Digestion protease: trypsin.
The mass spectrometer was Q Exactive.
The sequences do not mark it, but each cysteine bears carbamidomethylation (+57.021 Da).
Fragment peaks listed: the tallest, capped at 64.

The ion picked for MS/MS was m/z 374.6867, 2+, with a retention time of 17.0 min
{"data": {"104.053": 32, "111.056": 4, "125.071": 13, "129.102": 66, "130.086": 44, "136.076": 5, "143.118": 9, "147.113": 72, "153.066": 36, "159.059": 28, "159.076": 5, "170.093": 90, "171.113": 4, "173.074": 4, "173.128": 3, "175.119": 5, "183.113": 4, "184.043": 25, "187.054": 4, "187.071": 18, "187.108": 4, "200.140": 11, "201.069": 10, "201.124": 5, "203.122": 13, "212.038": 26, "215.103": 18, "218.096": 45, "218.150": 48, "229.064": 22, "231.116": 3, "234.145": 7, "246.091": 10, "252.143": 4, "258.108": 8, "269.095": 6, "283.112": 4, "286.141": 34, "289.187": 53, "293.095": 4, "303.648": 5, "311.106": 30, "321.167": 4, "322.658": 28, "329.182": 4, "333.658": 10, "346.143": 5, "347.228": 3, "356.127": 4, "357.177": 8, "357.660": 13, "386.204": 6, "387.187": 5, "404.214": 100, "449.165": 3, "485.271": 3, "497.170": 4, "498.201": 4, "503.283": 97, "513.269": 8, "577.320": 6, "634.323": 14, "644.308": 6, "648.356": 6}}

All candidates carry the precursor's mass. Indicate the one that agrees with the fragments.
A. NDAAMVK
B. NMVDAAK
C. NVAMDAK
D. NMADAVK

B, namely NMVDAAK.

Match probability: 99%
Peak assignments:
147.113: y1+
218.150: y2+
289.187: y3+
404.214: y4+
503.283: y5+
252.143: y5++
634.323: y6+
246.091: b2+
129.102: y1-H2O+
130.086: y1-NH3+
200.140: y2-H2O+
201.124: y2-NH3+
386.204: y4-H2O+
387.187: y4-NH3+
485.271: y5-H2O+
229.064: b2-NH3+
218.096: a2+
159.076: internal DA-CO
187.071: internal DA
187.108: internal VD-CO
203.122: internal MV-CO
215.103: internal VD
231.116: internal MV
258.108: internal DAA
286.141: internal VDA
346.143: internal MVD
357.177: internal VDAA
104.053: M immonium